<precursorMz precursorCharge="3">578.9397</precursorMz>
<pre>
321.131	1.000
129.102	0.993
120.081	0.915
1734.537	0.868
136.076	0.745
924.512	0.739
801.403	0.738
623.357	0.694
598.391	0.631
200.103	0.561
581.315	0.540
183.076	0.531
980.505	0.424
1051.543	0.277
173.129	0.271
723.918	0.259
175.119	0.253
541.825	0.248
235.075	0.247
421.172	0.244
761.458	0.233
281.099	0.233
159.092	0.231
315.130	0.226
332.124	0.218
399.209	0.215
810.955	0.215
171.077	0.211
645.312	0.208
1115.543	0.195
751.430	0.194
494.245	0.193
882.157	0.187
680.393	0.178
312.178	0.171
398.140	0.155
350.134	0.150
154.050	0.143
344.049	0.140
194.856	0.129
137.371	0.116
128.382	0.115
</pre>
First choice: AQDSFAAGWGVM[Oxidation]VSHR
Confidence: 99%
Close rivals: none
PTMs: oxidation on M12
Formula: C75H111N23O23S
Calculated mass: 1733.7944 Da
Backbone bonds with an ion: 9 of 15
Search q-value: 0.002
Protein: Enolase 1 (ENO1, P00924)
Position in protein: 360-375
Species: Saccharomyces cerevisiae
Observed mass: 1733.797 Da
Order taken from the database: A1-Q2, S4-A6, A7-G8, G10-V11, M12-V13
Peak labels:
120.08 imm(F)
159.09 imm(W)
175.12 y1
183.08 b2-17
200.10 b2
312.18 y2
315.13 b3
332.12 internal DSF-18
350.13 internal DSF
399.21 y3
421.17 internal DSFA
494.25 y8(2+)
581.32 y5-64
645.31 y5
801.40 y7
980.51 y9-64
1051.54 y10-64
1115.54 y10
Probable second peptide in the scan: SM[Oxidation]YYPLQLK (2+), giving b2 235.08, b3 398.14, y5 598.39, y6 761.46, y7 924.51

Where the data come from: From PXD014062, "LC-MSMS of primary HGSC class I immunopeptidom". The sample originates from Homo sapiens. Conditions of this sample: material: ovarian tumor tissue; clinical group: high-grade serous ovarian carcinoma; extract: MHC class I immunoprecipitated peptides (W6/32). Protease treatment was omitted before the peptides were measured. Instrument for these spectra: Q Exactive HF.